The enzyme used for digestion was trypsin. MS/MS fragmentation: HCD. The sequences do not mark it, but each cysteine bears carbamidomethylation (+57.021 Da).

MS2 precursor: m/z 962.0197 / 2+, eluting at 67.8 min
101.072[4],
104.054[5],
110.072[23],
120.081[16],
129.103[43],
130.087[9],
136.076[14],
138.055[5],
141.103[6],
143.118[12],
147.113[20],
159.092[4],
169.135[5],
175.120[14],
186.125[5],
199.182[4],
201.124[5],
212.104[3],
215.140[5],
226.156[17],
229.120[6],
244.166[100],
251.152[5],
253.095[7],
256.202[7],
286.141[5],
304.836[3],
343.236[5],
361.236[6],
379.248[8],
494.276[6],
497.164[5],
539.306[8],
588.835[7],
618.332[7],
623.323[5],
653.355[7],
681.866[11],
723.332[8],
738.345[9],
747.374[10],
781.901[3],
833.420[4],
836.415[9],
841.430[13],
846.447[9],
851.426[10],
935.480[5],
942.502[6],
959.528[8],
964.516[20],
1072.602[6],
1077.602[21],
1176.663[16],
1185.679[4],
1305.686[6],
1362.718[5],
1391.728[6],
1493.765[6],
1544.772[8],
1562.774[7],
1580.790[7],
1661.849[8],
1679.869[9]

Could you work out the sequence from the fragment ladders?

A neutral mass of 1922.025 Da follows from the precursor at m/z 962.0197 with charge 2+.

The y series goes from the C-terminus, and its starting value is water plus a proton (19.018):
y1 147.113: +128.095 = K
y2 244.166: +97.053 = P
y3 343.236: +99.070 = V
y 618.332: +275.096 = maybe M(+15.99) + Q; order not shown
y 747.374: +129.042 = E
y 846.447: +99.073 = V
y 959.528: +113.081 = L/I
y 1072.602: +113.074 = L/I
y 1185.679: +113.077 = L/I
y 1544.772: +359.093 = a gap of unknown composition
Last y -> MH+ (whole peptide): 378.26 = a gap of unknown composition

b ladder from the N-terminus, baseline proton = 1.007:
b 379.248: +378.241 = a gap of unknown composition
b 494.276: +115.028 = D
b 623.323: +129.047 = E
b 738.345: +115.022 = D
b 851.426: +113.081 = L/I
b 964.516: +113.090 = L/I
b 1077.602: +113.086 = L/I
b 1176.663: +99.061 = V
b 1305.686: +129.023 = E
b 1362.718: +57.032 = G
b 1493.765: +131.047 = M
b 1580.790: +87.025 = S
b 1679.869: +99.079 = V
MH+ minus water minus the last b ion: 225.15 = maybe K + P; order not shown

From these steps alone: <378.241>DEDLLLVEGMSVPK. Any L could be I.

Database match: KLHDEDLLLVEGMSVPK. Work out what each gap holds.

- KLH: calculated 378.238, observed 378.241
Total: 1922.018 Da calculated, 1922.025 Da from the precursor.

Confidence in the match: very high
Peak annotations: immonium M at 104.054 | immonium H at 110.072 | y1-H2O at 129.103 | y1-NH3 at 130.087 | y1 at 147.113 | int(DL-CO) at 201.124 | y2-H2O at 226.156 | int(DL) at 229.120 | y2 at 244.166 | int(LH) at 251.152 | int(HD) at 253.095 | int(VEG) at 286.141 | y3 at 343.236 | b3-H2O at 361.236 | b3 at 379.248 | b4 at 494.276 | int(HDED) at 497.164 | b9(2+) at 539.306 | b10(2+) at 588.835 | y6 at 618.332 | b5 at 623.323 | b11(2+) at 653.355 | b12(2+) at 681.866 | b6 at 738.345 | y7 at 747.374 | b14-H2O(2+) at 781.901 | b7-H2O at 833.420 | y15(2+) at 841.430 | y8 at 846.447 | b7 at 851.426 | y9-NH3 at 942.502 | y9 at 959.528 | b8 at 964.516 | y10 at 1072.602 | b9 at 1077.602 | b10 at 1176.663 | y11 at 1185.679 | b11 at 1305.686 | b12 at 1362.718 | b13 at 1493.765 | y14 at 1544.772 | b14-H2O at 1562.774 | b14 at 1580.790 | b15-H2O at 1661.849 | b15 at 1679.869